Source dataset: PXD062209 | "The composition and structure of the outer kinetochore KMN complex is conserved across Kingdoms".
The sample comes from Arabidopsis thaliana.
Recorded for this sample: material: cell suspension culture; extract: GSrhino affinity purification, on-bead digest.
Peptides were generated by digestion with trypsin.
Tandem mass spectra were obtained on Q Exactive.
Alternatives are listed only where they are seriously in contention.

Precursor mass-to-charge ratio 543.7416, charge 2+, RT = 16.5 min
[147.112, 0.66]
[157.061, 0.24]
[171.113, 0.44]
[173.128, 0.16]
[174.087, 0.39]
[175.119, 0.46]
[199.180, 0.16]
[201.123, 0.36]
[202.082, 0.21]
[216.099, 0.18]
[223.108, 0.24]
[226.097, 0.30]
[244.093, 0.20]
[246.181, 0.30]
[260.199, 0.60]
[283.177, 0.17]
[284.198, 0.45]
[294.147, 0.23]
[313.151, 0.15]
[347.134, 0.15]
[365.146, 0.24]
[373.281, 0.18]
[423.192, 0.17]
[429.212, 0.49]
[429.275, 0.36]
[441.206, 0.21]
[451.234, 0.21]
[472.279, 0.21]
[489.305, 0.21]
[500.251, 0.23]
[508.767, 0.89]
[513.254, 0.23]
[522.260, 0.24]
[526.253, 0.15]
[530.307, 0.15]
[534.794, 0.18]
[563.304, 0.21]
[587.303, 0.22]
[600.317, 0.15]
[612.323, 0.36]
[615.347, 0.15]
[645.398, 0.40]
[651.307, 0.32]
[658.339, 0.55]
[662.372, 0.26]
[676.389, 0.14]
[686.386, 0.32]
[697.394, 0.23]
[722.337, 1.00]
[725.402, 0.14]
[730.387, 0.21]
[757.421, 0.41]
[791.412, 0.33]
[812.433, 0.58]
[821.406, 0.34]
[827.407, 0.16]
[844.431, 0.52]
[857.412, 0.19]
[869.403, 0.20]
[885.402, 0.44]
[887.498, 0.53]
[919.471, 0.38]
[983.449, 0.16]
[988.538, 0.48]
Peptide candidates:
1. NSYAEVEM(ox)K: 99%
Modified residues: oxidation on M8
Backbone bonds with an ion: 7 of 8
Observed mass: 1085.469 Da
Residues the ladder does not order: N1-S2
Ion assignments: y1 (147.112) | a2 (174.087) | b2 (202.082) | y2 (294.147) | b3-H2O (347.134) | b3 (365.146) | y3 (423.192) | y4 (522.260) | y5-CH4SO (587.303) | y5 (651.307) | y6-CH4SO (658.339) | y6 (722.337) | y7-CH4SO (821.406) | y7 (885.402)